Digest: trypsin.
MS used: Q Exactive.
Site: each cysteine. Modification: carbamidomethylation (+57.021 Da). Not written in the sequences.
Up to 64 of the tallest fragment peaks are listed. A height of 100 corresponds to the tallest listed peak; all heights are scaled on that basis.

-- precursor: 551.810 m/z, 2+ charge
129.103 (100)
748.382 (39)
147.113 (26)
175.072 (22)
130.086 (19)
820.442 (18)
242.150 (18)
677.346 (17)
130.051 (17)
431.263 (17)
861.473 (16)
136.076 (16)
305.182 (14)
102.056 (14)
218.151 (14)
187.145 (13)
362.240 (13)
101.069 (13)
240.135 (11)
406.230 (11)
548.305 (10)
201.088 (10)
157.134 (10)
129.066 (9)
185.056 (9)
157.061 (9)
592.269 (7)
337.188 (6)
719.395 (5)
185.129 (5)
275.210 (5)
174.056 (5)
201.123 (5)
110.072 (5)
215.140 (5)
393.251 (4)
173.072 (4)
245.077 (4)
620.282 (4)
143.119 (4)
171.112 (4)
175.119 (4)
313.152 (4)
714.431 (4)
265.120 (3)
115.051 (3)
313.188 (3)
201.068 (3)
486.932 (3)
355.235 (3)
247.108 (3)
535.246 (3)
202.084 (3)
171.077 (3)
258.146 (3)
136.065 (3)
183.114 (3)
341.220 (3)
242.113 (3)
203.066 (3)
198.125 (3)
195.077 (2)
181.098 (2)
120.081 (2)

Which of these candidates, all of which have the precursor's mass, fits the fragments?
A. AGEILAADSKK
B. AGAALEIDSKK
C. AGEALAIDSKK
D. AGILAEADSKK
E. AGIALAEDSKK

AGILAEADSKK, option D. Tally of matched b and y ions: 5 for A, 5 for B, 4 for C, 10 for D and 8 for E.

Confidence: firm, 99%
Fragment ions: [(101.069, "a2"), (102.056, "E immonium"), (129.066, "b2"), (129.103, "y1-H2O"), (130.086, "y1-NH3"), (147.113, "y1"), (242.150, "b3"), (275.210, "y2"), (355.235, "b4"), (362.240, "y3"), (548.305, "y5"), (677.346, "y6"), (748.382, "y7"), (861.473, "y8")]